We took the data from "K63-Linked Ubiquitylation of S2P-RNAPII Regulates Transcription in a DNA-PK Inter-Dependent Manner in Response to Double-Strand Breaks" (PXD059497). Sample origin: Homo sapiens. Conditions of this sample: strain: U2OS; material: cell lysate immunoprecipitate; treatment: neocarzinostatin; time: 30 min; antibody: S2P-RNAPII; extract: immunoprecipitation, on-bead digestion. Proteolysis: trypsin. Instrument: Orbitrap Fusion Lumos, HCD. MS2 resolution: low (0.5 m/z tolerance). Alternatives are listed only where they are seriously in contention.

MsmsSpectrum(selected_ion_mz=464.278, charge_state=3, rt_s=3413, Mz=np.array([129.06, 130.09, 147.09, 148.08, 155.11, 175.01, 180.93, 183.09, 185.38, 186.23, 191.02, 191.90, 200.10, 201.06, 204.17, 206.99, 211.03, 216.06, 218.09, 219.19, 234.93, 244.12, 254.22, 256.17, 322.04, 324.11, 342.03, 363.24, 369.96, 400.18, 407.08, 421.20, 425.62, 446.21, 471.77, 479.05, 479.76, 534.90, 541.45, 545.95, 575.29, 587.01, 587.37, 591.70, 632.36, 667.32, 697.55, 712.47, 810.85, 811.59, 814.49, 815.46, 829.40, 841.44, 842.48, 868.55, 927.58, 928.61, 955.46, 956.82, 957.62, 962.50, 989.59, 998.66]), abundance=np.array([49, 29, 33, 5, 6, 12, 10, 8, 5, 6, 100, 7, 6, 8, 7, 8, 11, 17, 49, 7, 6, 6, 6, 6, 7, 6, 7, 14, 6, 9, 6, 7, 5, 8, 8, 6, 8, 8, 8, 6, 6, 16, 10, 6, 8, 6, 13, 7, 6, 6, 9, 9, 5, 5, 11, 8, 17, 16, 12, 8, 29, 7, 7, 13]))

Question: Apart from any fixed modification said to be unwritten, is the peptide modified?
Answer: Nope.

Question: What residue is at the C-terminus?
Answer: Lysine [K].

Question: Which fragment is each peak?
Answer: 147.09 (y1+ +K) | 218.09 (y2+ +A) | 541.45 (y5+ +PLI) | 697.55 (y6+ +R) | 957.62 (y8+ +FL) | 587.01 (y10++ +SQ) | 129.06 (y1-H2O+) | 200.10 (y2-H2O+) | 191.02 (a2+) | 201.06 (b2-H2O+ or y2-NH3+)

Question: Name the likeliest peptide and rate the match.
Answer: AFSQFLRPLIAK (0.99)

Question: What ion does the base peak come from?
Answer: What appears at m/z 191.02 is a2+, namely the first 2 residues (AF), charge 1+, minus CO.

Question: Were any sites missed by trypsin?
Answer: None present.

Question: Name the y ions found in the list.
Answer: y1, y2, y5, y6, y8 and y10.

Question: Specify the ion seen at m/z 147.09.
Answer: The ion at m/z 147.09 is y1+, corresponding to the last residue (K), charge 1+.